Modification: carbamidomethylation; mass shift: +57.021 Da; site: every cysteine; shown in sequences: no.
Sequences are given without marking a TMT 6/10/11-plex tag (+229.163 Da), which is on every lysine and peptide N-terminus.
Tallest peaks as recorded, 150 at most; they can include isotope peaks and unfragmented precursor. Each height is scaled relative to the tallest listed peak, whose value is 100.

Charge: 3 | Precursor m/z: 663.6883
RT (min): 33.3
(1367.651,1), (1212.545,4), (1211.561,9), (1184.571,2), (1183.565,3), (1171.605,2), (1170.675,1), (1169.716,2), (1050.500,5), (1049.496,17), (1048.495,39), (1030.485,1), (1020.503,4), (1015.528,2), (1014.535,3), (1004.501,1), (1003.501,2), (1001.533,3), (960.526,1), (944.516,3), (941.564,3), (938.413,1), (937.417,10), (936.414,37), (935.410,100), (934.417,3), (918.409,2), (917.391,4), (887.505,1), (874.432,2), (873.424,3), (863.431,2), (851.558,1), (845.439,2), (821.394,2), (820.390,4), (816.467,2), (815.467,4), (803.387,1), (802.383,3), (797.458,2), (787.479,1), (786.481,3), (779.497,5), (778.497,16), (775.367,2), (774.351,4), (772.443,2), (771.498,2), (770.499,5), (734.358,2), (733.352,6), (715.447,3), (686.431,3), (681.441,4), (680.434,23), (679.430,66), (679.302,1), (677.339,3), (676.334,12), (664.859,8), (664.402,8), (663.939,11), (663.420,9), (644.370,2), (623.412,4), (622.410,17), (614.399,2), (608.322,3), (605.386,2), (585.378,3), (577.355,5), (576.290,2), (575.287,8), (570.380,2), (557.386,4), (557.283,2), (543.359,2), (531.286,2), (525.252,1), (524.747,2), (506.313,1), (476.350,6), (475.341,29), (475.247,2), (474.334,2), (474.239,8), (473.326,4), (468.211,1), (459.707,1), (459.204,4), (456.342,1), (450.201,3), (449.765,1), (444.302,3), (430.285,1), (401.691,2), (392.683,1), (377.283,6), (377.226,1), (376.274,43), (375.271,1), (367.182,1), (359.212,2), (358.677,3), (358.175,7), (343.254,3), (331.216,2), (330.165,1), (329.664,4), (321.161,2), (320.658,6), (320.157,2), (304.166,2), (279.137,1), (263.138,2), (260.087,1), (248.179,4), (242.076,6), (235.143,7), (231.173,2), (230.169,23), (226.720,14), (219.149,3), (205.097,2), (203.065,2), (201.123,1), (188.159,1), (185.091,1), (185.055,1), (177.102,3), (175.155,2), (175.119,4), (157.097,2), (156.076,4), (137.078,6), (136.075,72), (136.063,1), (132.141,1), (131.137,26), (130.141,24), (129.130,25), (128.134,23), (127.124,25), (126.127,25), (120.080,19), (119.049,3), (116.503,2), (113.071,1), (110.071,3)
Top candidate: EDTTGSDLYVGFVK
Conf.: high
Close rivals: none close
Chemical formula: C84[13C]8H143N17[15N]2O29
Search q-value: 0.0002
Neutral mass: 1988.043 Da
Peak identities: 935.410 -> b7+; 136.075 -> Imm-Y; 679.430 -> y4+; 376.274 -> y1+; 1048.495 -> b8+; 936.414 -> b7+ isotope; 475.341 -> y2+; 131.137 -> reporter ion; 127.124 -> reporter ion; 126.127 -> reporter ion; 129.130 -> reporter ion; 130.141 -> reporter ion; 680.434 -> y4+ isotope; 230.169 -> tag ion; 128.134 -> reporter ion; 120.080 -> Imm-F; 1049.496 -> b8+ isotope; 622.410 -> y3+; 778.497 -> y5+; 676.334 -> b4+; 937.417 -> b7+ 2nd isotope; 1211.561 -> b9+; 575.287 -> b3+; 474.239 -> b2+; 235.143 -> internal YV-CO; 733.352 -> b5+; 476.350 -> y2+ isotope; 137.078 -> Imm-Y isotope; 377.283 -> y1+ isotope; 242.076 -> internal GSD-H2O; 779.497 -> y5+ isotope; 1050.500 -> b8+ 2nd isotope; 623.412 -> y3+ isotope; 1020.503 -> a8+; 681.441 -> y4+ 2nd isotope; 1212.545 -> b9+ isotope; 917.391 -> b7-H2O+; 820.390 -> b6+; 941.564 -> y6+; 1183.565 -> a9+; 177.102 -> internal GF-CO; 677.339 -> b4+ isotope; 802.383 -> b6-H2O+; 304.166 -> internal VGF; 475.247 -> b2+ isotope; 231.173 -> tag ion isotope; 605.386 -> y3-NH3+; 734.358 -> b5+ isotope; 331.216 -> a1+; 918.409 -> b7-H2O+ isotope; 1184.571 -> a9+ isotope; 203.065 -> internal SD; 821.394 -> b6+ isotope; 263.138 -> internal YV; 205.097 -> internal GF; 157.097 -> internal VG; 359.212 -> b1+; 576.290 -> b3+ isotope; 320.157 -> internal YVG; 557.283 -> b3-H2O+; 803.387 -> b6-H2O+ isotope; 260.087 -> internal GSD; 185.055 -> internal SD-H2O; 132.141 -> reporter ion isotope; 1030.485 -> b8-H2O+; 938.413 -> b7+ 3rd isotope; 1367.651 -> b11+

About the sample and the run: The sample originates from Arabidopsis thaliana. The study compares the proteome response to endoplasmic reticulum stress, induced by tunicamycin, in seedlings of two Arabidopsis ecotypes (Col and Ler) differing in stress sensitivity, with a bzip28 bzip60 double mutant in the Col background as a further control. Untreated and treated seedlings were analysed in three biological replicates using TMT isobaric labelling, so each run holds a mix of conditions. Conditions of this sample: material: whole seedlings. Protease: trypsin. The spectra come from Q Exactive, and fragmentation was by HCD.